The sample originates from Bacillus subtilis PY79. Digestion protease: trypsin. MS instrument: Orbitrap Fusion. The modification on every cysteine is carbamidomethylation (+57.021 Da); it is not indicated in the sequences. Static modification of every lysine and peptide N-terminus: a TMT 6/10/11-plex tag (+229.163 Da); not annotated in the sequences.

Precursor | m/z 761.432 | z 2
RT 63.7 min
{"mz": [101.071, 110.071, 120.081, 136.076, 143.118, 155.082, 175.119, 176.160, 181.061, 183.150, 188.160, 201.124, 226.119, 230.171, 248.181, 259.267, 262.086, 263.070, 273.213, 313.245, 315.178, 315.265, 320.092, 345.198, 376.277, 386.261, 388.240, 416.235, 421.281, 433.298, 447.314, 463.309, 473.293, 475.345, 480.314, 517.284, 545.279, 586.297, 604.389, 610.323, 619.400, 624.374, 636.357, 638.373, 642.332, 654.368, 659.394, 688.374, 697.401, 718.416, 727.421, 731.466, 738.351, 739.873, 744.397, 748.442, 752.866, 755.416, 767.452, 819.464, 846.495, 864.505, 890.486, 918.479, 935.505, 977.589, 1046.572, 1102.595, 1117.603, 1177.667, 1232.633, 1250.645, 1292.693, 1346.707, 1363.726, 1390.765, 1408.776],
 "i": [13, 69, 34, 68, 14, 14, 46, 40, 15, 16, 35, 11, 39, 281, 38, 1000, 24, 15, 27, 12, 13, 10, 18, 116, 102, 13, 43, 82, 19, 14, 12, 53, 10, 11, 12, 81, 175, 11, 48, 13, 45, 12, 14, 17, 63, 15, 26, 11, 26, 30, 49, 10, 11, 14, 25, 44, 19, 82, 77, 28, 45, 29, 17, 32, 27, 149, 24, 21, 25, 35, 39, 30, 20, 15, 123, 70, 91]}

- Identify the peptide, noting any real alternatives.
  N(deam)AEPIYKDL [very strong, 99%]

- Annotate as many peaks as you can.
  230.171 tag ion | 545.279 b3 | 977.589 y6 | 345.198 b1 | 416.235 b2 | 755.416 b5 | 517.284 a3 | 767.452 y4 | 1390.765 b8 | 136.076 immonium Y | 642.332 b4 | 727.421 a5 | 604.389 y3 | 846.495 int. PIYKD | 388.240 a2 | 1177.667 y8 | 918.479 b6 | 890.486 a6 | 638.373 b7^2 | 636.357 int. YKD | 731.466 int. PIYK

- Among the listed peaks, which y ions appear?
  y3, y4, y6 and y8.